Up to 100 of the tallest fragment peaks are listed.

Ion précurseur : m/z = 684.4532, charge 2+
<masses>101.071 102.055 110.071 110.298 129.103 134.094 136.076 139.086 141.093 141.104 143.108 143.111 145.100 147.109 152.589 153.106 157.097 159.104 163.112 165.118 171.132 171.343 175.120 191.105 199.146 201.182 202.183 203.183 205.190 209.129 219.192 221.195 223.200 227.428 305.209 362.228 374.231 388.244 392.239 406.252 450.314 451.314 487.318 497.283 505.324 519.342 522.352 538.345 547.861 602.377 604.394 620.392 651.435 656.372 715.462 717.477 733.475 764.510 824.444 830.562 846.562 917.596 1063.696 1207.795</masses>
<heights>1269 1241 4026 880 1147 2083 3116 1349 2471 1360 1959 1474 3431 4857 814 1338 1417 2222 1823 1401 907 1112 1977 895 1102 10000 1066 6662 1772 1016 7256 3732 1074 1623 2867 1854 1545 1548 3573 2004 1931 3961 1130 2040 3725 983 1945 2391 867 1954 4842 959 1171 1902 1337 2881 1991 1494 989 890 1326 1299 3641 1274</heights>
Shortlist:
- [iTRAQ8plex]-SLVLLSK[iTRAQ8plex] - moderate
- [iTRAQ8plex]-SLVLISK[iTRAQ8plex] - very low
Annotation for the first candidate: 305.209 is tag ion, 392.239 is b1, 451.314 is y1, 487.318 is b2-H2O, 505.324 is b2, 538.345 is y2, 604.394 is b3, 651.435 is y3, 717.477 is b4, 764.510 is y4, 830.562 is b5, 846.562 is y5-NH3, 917.596 is b6

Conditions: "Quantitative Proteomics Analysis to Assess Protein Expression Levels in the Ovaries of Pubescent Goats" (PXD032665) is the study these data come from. The material is from Capra hircus. Conditions of this sample: strain: Anhui white goat; material: ovary; itraq mix: prepubertal and pubertal ovaries. The digest was prepared with trypsin. Instrument of acquisition: Q Exactive HF.